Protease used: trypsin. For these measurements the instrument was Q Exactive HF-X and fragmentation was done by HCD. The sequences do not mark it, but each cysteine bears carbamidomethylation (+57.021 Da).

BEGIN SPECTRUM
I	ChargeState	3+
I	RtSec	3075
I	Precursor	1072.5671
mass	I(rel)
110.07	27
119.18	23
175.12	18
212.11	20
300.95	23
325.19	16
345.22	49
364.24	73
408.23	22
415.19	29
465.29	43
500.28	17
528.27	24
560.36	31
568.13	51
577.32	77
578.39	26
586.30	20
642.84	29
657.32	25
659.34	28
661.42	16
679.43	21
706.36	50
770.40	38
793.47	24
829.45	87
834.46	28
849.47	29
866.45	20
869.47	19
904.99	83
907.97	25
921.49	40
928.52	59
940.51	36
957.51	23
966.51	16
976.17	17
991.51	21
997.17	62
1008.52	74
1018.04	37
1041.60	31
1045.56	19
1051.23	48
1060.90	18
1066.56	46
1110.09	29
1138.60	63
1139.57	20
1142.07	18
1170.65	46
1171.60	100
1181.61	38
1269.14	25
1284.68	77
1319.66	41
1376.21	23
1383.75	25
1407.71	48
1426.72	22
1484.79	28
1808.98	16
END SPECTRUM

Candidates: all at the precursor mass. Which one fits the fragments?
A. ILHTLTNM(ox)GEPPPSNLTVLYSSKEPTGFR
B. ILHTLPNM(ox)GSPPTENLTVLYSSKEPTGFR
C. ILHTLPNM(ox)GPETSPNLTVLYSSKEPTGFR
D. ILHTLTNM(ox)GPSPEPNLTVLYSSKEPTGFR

Pick D, ILHTLTNM(ox)GPSPEPNLTVLYSSKEPTGFR.

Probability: 99%
Fragment matches:
110.07 immonium H
175.12 y1
212.11 internal PN
325.19 internal PNL
364.24 b3
465.29 b4
560.36 b5-H2O
577.32 y5
586.30 y10^2+
642.84 y11^2+
661.42 b6-H2O
679.43 b6
706.36 y6
793.47 b7
834.46 y7
866.45 b16^2+
904.99 y16^2+
907.97 b17-H2O^2+
921.49 y8
940.51 b8
957.51 b18-H2O^2+
966.51 b18^2+
991.51 y9-NH3
997.17 y27^3+
1008.52 y9
1018.04 y18^2+
1051.23 prec-CH4SO^3+
1066.56 prec-H2O^3+
1110.09 y20^2+
1138.60 y21^2+
1171.60 y10
1181.61 b11
1269.14 y23^2+
1284.68 y11
1319.66 y24^2+
1376.21 y25^2+
1383.75 y12
1407.71 b13
1426.72 y26^2+
1484.79 y13
1808.98 y16